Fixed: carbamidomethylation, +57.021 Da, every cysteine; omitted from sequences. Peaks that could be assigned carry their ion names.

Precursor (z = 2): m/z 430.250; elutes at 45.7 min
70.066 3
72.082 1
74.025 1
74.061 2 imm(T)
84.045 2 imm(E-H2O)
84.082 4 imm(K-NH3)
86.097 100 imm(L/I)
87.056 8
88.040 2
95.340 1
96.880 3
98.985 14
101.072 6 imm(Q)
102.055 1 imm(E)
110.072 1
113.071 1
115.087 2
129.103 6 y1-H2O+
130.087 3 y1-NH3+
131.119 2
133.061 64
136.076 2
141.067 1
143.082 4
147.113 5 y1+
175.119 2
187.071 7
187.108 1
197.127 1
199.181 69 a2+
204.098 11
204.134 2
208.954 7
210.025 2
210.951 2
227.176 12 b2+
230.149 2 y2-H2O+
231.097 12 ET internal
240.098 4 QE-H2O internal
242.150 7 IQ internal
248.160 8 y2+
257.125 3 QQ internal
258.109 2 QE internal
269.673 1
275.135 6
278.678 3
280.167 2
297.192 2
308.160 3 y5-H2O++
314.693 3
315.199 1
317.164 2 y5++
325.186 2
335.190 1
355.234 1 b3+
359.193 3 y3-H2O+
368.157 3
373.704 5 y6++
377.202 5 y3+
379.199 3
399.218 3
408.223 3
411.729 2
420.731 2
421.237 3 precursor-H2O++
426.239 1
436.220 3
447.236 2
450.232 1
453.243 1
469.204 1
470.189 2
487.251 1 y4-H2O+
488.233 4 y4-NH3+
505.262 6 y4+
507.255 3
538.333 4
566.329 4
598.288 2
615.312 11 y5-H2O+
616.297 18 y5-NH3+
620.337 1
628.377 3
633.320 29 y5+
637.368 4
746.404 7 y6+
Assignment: LIQQETK (confidence 0.99)
PTMs: none; Bond coverage: 6 of 6; From protein: Protein BFR2 (BFR2, Q06631); Position in protein: 153-159; Species: Saccharomyces cerevisiae; Residues the ladder does not order: none

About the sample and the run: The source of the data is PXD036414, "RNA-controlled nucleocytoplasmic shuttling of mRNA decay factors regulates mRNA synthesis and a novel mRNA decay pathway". The material is from Saccharomyces cerevisiae. The study asks how nucleocytoplasmic shuttling of the yeast mRNA decay factor Xrn1, imported by the karyopherin Kap120 through two nuclear localization sequences, controls mRNA synthesis and decay. Proteomics runs profile the interactome of FLAG-tagged Xrn1 purified from yeast. Enzyme: trypsin. Note that the data were acquired on Q Exactive with HCD fragmentation.